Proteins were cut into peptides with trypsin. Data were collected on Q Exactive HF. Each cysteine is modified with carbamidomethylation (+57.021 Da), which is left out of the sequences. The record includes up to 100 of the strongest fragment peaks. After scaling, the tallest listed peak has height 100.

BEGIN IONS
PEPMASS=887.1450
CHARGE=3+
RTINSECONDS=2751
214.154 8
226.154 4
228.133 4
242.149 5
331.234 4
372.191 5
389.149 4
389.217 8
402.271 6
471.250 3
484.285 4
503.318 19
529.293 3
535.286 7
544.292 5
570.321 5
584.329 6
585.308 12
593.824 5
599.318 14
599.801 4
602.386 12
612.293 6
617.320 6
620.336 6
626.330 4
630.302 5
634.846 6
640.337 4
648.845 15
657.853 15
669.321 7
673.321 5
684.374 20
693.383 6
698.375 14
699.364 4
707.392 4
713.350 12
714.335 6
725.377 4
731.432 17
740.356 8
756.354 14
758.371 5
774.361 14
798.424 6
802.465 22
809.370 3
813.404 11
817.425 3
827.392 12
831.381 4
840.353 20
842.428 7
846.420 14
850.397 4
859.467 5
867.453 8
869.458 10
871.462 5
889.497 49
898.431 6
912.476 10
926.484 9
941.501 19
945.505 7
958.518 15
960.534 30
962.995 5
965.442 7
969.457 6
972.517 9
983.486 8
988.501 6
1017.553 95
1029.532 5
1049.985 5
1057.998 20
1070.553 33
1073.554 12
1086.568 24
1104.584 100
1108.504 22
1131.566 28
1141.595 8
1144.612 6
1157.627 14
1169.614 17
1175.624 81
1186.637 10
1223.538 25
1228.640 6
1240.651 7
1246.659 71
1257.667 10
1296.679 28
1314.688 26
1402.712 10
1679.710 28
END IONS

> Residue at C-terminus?
Lysine (K)

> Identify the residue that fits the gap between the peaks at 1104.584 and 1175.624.
The difference is 71.040, which corresponds to alanine (A), residue mass 71.037.

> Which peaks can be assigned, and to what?
214.15: a2+
228.13: int(VAG)
242.15: b2+
331.23: y3+
372.19: b3-NH3+
389.22: b3+
402.27: y4+
471.25: b8-NH3++
484.29: b4-H2O+
503.32: y5+
535.29: b9-H2O++
544.29: b9++
585.31: b10-NH3++
593.82: b10++
599.32: b5-H2O+
602.39: y6+
617.32: b5+
620.34: b11-H2O++
648.85: b12-H2O++
657.85: b12++
698.38: b13-H2O++
707.39: b13++
713.35: b6-H2O+
714.34: b6-NH3+
731.43: y7+
802.47: y8+
842.43: b7-NH3+
859.47: b7+
889.50: y9+
941.50: b8-NH3+
960.53: y10+
1017.55: y11+
1029.53: b21++
1070.55: b9-NH3+
1086.57: y12-H2O+
1104.58: y12+
1157.63: y13-H2O+
1169.61: b10-NH3+
1175.62: y13+
1186.64: b10+
1228.64: y14-H2O+
1240.65: b11-NH3+
1246.66: y14+
1257.67: b11+
1296.68: b12-H2O+
1314.69: b12+

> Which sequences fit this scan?
QLFLDNKVEVAGVAASGASAEVTAALK - 0.99